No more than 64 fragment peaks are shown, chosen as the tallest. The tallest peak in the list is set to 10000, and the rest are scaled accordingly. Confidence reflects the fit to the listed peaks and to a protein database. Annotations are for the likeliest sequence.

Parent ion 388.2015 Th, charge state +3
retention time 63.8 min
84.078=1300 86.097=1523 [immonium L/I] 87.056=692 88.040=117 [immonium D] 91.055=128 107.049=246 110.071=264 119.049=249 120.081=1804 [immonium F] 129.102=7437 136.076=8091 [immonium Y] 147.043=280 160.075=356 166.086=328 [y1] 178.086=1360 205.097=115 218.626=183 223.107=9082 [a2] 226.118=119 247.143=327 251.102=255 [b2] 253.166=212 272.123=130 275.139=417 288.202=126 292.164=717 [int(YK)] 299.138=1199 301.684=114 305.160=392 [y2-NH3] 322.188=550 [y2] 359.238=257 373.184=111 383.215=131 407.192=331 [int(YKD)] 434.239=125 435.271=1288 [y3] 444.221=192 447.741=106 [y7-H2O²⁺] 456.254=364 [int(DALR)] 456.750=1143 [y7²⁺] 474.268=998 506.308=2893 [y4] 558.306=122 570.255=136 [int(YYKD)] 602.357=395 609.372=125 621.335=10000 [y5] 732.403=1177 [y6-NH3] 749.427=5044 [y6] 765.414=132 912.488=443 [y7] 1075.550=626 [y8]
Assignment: SYYKDALRF, 0.99
Modifications: none; Theoretical neutral mass: 1161.5819 Da; Explained intensity: 72%; Protein: 26S proteasome non-ATPase regulatory subunit 13 (PSMD13, Q9UNM6)

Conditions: The analysed material came from Homo sapiens. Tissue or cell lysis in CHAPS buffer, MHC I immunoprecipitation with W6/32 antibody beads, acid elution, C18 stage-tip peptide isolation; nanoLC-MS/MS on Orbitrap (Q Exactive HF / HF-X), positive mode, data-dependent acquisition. Recorded for this sample: extract: MHC class I immunoprecipitated peptides. Take into account that no protease digestion was applied to these peptides.